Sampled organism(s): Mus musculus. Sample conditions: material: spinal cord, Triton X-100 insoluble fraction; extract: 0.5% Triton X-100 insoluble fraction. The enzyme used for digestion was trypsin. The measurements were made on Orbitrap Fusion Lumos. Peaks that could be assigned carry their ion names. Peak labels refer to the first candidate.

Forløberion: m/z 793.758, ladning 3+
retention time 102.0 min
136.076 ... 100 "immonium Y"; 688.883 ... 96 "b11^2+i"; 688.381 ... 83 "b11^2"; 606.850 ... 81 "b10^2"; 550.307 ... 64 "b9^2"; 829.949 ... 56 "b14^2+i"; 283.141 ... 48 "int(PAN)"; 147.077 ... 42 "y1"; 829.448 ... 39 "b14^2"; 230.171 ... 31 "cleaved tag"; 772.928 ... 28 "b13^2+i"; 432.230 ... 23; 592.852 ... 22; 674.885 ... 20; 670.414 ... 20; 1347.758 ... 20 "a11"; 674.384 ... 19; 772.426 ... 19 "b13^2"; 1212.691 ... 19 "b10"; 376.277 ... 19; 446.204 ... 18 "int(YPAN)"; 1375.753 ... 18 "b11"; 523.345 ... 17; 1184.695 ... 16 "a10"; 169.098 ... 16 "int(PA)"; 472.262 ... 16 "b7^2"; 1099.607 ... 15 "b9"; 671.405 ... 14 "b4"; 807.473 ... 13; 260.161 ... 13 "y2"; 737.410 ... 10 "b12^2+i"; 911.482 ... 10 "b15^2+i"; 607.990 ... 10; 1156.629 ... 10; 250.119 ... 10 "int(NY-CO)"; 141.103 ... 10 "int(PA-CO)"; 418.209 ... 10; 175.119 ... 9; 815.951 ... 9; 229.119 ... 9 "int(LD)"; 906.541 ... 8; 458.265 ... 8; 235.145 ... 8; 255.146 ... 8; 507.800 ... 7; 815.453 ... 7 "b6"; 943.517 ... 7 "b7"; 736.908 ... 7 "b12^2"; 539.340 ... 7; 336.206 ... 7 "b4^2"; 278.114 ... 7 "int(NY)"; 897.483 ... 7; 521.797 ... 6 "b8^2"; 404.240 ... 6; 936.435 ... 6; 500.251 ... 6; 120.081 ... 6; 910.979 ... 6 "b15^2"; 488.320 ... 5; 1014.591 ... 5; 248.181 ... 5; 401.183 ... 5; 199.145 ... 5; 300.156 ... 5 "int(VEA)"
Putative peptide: (+229.16)-GRLDSGQVGLYPANYVEAIQ
Confidence: 0.99
PTMs: a TMT 6/10/11-plex tag on the N-terminus; Formula: C103[13C]4H168N27[15N]O33; Monoisotopic mass: 2378.2433 Da; Matched intensity: 76%; Protein: Protein kinase C and casein kinase substrate in neurons protein 2 (Pacsin2, Q9WVE8); Position in protein: 467-486; Protein's organism: Mus musculus; Neutral mass: 2378.252 Da